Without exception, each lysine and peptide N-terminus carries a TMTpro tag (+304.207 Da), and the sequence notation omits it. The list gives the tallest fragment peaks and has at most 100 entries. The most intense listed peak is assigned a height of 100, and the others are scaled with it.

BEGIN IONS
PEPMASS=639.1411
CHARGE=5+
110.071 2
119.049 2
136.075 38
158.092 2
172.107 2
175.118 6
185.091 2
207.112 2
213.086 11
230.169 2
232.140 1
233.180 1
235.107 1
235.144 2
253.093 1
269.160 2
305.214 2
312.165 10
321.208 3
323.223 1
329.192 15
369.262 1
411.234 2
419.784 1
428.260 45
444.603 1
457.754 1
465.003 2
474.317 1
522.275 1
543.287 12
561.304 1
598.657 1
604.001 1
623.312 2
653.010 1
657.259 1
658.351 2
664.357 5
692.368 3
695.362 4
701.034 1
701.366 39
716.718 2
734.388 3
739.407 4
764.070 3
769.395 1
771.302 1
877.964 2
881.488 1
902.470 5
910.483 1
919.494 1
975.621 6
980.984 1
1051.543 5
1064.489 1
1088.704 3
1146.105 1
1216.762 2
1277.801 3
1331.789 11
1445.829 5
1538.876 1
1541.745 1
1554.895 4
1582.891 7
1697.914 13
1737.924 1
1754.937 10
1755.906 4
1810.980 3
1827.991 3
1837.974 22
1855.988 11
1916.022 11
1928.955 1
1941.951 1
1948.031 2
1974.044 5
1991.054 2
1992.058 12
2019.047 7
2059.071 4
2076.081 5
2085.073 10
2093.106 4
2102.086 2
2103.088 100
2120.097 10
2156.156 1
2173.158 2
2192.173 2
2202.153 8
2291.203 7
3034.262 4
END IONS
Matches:
1. KTHIQDNHDGTYTVAYVPDVPGR: secure
PTMs: only the fixed ones; Formula: C129[13C]14H221N35[15N]4O43; Calculated monoisotopic mass: 3190.6657 Da; Cleavages seen: 20 of 22; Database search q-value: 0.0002; From protein: Filamin-A (Flna, Q8BTM8); Residues: 1593-1615; Organism: Mus musculus; Precursor neutral mass: 3190.669 Da; Order not fixed by the main ion series: V14-A15, V17-P18
Marked peaks: Imm-H = 110.07, Imm-Y = 136.08, y1-NH3 = 158.09, y1 = 175.12, int PD-CO = 185.09, int AY-CO = 207.11, int PD = 213.09, y2 = 232.14, int AY = 235.11, int HD = 253.09, tag ion = 305.21, y3-NH3 = 312.17, y3 = 329.19, b1 2+ = 369.26, y4-NH3 = 411.23, b2 2+ = 419.78, y4 = 428.26, b6 3+ = 444.60, y5 = 543.29, y6-NH3 = 623.31, y7 = 739.41, b15 3+ = 764.07, b10 2+ = 877.96, y8 = 902.47, b11-H2O 2+ = 919.49, b3 = 975.62, b13-H2O 2+ = 1051.54, b4 = 1088.70, b5 = 1216.76, b6 = 1331.79, b7 = 1445.83, a8 = 1554.90, b8 = 1582.89, b9 = 1697.91, b10-NH3 = 1737.92, b10 = 1754.94, a11 = 1827.99, b11-H2O = 1837.97, b11 = 1855.99, a12 = 1991.05, b12 = 2019.05, b13-H2O = 2102.09, b13 = 2120.10, b14-NH3 = 2202.15

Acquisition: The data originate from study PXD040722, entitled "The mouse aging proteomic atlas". The sample was sourced from Mus musculus. Experimental condition: strain: C57BL/6J; genotype: wild type; mixed in run: ages 6, 15, 24 and 30 months. Digestion enzyme: trypsin. Instrument for these spectra: Orbitrap Fusion Lumos.